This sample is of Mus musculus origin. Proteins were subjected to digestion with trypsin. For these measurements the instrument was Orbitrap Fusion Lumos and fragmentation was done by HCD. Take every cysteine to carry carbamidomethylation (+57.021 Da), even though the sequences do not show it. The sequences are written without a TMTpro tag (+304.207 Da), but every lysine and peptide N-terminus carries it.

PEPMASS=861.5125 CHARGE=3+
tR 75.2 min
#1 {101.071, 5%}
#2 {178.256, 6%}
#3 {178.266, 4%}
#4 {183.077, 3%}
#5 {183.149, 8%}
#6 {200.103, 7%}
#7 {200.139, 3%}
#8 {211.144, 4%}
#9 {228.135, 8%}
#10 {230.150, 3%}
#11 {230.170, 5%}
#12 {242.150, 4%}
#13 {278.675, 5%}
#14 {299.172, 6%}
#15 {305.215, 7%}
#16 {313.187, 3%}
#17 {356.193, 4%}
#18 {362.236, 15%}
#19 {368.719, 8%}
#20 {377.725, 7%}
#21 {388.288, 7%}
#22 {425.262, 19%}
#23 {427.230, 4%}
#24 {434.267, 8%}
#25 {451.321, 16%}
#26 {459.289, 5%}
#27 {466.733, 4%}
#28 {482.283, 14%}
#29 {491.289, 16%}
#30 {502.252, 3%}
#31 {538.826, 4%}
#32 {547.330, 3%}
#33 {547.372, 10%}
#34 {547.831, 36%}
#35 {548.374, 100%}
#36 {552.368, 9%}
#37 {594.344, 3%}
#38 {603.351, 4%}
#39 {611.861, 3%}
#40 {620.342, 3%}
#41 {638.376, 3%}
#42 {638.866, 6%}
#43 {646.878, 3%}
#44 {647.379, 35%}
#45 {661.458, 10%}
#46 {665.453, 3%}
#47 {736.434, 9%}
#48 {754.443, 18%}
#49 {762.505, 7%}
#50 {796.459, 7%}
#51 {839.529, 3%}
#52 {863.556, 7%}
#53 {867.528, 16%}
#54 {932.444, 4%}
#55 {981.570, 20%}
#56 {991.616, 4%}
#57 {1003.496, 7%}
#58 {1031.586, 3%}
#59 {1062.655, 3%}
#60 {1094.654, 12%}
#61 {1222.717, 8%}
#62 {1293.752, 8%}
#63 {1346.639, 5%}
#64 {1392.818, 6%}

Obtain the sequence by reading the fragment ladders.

Neutral precursor mass: 2581.516 Da, from m/z 861.5125 at charge 3+.

From the C-terminus, the y series, with water plus one proton (19.018) as its origin:
y1 451.321: +432.303 = K(+304.21)
y2 548.374: +97.053 = P
y3 661.458: +113.084 = L/I
y4 762.505: +101.047 = T
y5 863.556: +101.051 = T
y6 991.616: +128.060 = Q
y7 1062.655: +71.039 = A
Gap between the last y ion and the whole peptide (MH+): 1519.87 = an unread stretch

Stepping through the b ions from the N-terminus, beginning from a proton (1.007):
b1 362.236: +361.229 = G with the terminal +304.21
b2 459.289: +97.053 = P
b(n) 754.443: +295.154 = an unread stretch
b(n) 867.528: +113.085 = L/I
b(n) 981.570: +114.042 = N
b(n) 1094.654: +113.084 = L/I
b(n) 1222.717: +128.063 = Q
b(n) 1293.752: +71.035 = A
b(n) 1392.818: +99.066 = V

b 1392.818 plus y 1062.655 differs from the neutral mass plus two protons by 128.06 = Q

Sequence with mass gaps: GP<295.154>LNLQAVQAQTTLPK. Read L as L or I.

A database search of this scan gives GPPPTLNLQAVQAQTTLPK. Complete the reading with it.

295.154 Da is PPT, whose residues add up to 295.153.
Calculated mass 2581.509 Da; observed 2581.516 Da.

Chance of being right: 0.99
Assignments: y2 548.374, b7 981.570, b5 754.443, y1 451.321, b6 867.528, b1 362.236, b8 1094.654, y3 661.458, b5-H2O 736.434, int(LN) 228.135, b9 1222.717, b10 1293.752, int(LP-CO) 183.149, int(QA) 200.103, y5 863.556, tag ion 305.215, y4 762.505, int(QAV) 299.172, b11 1392.818, imm Q 101.071, b2 459.289, int(LQ) 242.150, int(NLQA) 427.230, int(LP) 211.144, int(NLQ) 356.193, y6 991.616, a6 839.529, y7 1062.655, int(LQA) 313.187, int(LN-CO) 200.139, int(PPPTLN) 620.342